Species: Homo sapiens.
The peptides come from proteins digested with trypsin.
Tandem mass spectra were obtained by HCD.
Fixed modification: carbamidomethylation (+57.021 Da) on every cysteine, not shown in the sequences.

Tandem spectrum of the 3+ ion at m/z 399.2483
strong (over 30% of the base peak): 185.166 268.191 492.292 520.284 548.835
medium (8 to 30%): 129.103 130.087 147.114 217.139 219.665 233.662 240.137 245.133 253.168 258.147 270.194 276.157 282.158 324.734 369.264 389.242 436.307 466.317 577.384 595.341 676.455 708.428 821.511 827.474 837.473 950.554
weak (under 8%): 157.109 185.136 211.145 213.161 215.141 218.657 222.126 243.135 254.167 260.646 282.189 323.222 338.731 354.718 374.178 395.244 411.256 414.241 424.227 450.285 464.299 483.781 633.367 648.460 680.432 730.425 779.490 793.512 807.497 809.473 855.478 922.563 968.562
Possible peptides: {"VIRPPLMLEK": "99%"}
Matched intensity: 71%
Cleavages seen: 9 of 9
From protein: Pleckstrin homology domain-containing family G member 6 (PLEKHG6, Q3KR16)
Position in protein: 451-460
Taxon: Homo sapiens
Measured neutral mass: 1194.723 Da
Order not fixed by the main ion series: none
Marked peaks:
m/z 129.103: y1-H2O
m/z 130.087: y1-NH3
m/z 147.114: y1
m/z 185.136: b3(2+)
m/z 185.166: a2
m/z 211.145: int PL
m/z 213.161: b2
m/z 215.141: int LE-CO
m/z 217.139: int LM-CO
m/z 233.662: b4(2+)
m/z 243.135: int LE
m/z 245.133: int LM
m/z 258.147: y2-H2O
m/z 260.646: y4(2+)
m/z 270.194: int IR
m/z 276.157: y2
m/z 282.189: b5(2+)
m/z 338.731: b6(2+)
m/z 369.264: b3
m/z 374.178: int MLE
m/z 389.242: y3
m/z 395.244: b7-H2O(2+)
m/z 414.241: y7(2+)
m/z 464.299: int IRPP
m/z 466.317: b4
m/z 483.781: y8-NH3(2+)
m/z 492.292: y8(2+)
m/z 520.284: y4
m/z 548.835: y9(2+)
m/z 633.367: y5
m/z 648.460: a6
m/z 676.455: b6
m/z 730.425: y6
m/z 807.497: b7
m/z 827.474: y7